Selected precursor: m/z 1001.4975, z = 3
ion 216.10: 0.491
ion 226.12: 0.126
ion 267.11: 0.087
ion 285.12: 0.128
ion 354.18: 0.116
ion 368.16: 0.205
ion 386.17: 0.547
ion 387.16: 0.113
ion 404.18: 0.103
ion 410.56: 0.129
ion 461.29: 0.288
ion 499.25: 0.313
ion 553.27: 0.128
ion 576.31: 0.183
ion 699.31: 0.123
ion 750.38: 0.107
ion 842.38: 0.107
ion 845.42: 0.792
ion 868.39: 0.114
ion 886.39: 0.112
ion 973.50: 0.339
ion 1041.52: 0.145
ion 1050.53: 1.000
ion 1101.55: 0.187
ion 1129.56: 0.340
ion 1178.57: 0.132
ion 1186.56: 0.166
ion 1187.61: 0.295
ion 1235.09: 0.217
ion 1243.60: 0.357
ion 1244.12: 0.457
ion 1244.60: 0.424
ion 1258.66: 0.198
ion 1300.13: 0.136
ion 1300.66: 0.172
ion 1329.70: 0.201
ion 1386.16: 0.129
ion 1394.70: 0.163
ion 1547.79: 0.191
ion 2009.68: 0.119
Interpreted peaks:
461.29: y3 +WKK
576.31: y4 +D
845.42: y7 +PGD
973.50: y8 +K
1258.66: y11 +ATI
1329.70: y12 +A
1547.79: y14 +SM
1050.53: y19^2+
1129.56: y21^2+ +GT
1243.60: y23^2+ +NN
1300.13: y24^2+ +I
216.10: b2 +NT
404.18: b4 +ST
1041.52: y19-H2O^2+
1235.09: y23-NH3^2+
285.12: b3-H2O
386.17: b4-H2O
499.25: b5-H2O
886.39: b9-NH3
226.12: int. PQ
354.18: int. PQQ
387.16: int. NNGT
553.27: int. PQQAQ
699.31: int. PGDDWK
Candidate: NTSTINNGTPQQAQSMAATIKPGDDWKK [probable, 90%]
Modifications: none | Error: +4.8 ppm | Share of listed intensity explained: 69% | Bond coverage: 12 of 27 | Taxon: Mus musculus | Observed mass: 3001.471 Da

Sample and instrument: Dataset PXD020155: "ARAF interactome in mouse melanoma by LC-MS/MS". The sample was taken from Mus musculus. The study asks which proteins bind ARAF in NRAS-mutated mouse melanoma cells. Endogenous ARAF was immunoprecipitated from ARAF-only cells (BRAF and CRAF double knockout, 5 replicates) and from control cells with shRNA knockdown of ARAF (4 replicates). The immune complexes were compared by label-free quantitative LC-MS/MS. Sample conditions: strain: NRAS-mutated mouse melanoma cells; material: cultured melanoma cells; medium: HAM F-12 with 10% fetal bovine serum; extract: anti-ARAF immunoprecipitation, on-bead tryptic digest. Protease used: trypsin. Fragmentation: HCD; instrument: Q Exactive HF-X.